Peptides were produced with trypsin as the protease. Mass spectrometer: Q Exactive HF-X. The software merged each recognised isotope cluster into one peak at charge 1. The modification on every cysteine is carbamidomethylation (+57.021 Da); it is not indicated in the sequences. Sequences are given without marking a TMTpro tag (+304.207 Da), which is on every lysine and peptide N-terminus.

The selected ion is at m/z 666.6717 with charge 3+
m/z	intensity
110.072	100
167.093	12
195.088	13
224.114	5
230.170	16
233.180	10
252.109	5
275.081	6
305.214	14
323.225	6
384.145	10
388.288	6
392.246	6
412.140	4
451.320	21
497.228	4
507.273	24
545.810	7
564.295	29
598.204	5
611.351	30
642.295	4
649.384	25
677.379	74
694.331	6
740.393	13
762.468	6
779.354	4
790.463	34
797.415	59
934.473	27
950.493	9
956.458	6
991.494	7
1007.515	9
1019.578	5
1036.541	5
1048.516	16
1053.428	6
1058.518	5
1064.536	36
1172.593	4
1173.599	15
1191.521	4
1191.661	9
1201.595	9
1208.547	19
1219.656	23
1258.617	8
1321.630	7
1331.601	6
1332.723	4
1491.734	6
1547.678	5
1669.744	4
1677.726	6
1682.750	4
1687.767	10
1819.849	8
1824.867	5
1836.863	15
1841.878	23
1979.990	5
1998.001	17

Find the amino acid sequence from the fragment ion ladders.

Neutral precursor mass: 1996.993 Da, from m/z 666.6717 at charge 3+.

From a start of water plus a proton (19.018), the y ions read from the C-terminal end:
y1 451.320: +432.302 = K(+304.21)
y2 611.351: +160.031 = C(+57.02)
y3 740.393: +129.042 = E
y4 797.415: +57.022 = G
y5 934.473: +137.058 = H
y6 991.494: +57.021 = G
y7 1048.516: +57.022 = G
y8 1208.547: +160.031 = C(+57.02)
y9 1321.630: +113.083 = L/I
y11 1491.734: +170.104 = a gap, perhaps A + V, or G + L/I
Between the last y ion and the whole peptide (MH+): 506.27 = a gap, perhaps A + M, or D + S, after taking off the terminal +304.21

b series (read from the N-terminus; start 1.007, a proton):
b1 392.246: +391.239 = S with the terminal +304.21
b2 507.273: +115.027 = D
b3 564.295: +57.022 = G
b4 677.379: +113.084 = L/I
b5 790.463: +113.084 = L/I
b6 950.493: +160.030 = C(+57.02)
b7 1007.515: +57.022 = G
b8 1064.536: +57.021 = G
b9 1201.595: +137.059 = H
b10 1258.617: +57.022 = G
b12 1547.678: +289.061 = a gap, perhaps C(+57.02) + E
Remaining mass between the last b ion and MH+ - H2O: 432.31 = K(+304.21)

Match: SDGLICGGHGECK, calculated mass 1996.996 Da. The masses do not tell L from I, so that choice is not read from the ladders.

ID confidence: 99%
What each peak is: 110.07 immonium H | 167.09 int(GH-CO) | 195.09 int(GH) | 252.11 int(GGH) | 275.08 int(CGG) | 305.21 tag ion | 392.25 b1 | 412.14 int(CGGH) | 451.32 y1 | 507.27 b2 | 564.30 b3 | 611.35 y2 | 649.38 a4 | 677.38 b4 | 694.33 b11++ | 740.39 y3 | 762.47 a5 | 790.46 b5 | 797.42 y4 | 934.47 y5 | 950.49 b6 | 991.49 y6 | 1007.52 b7 | 1036.54 a8 | 1048.52 y7 | 1064.54 b8 | 1173.60 a9 | 1191.52 y8-NH3 | 1201.60 b9 | 1208.55 y8 | 1258.62 b10 | 1321.63 y9 | 1491.73 y11 | 1547.68 b12 | 1998.00 precursor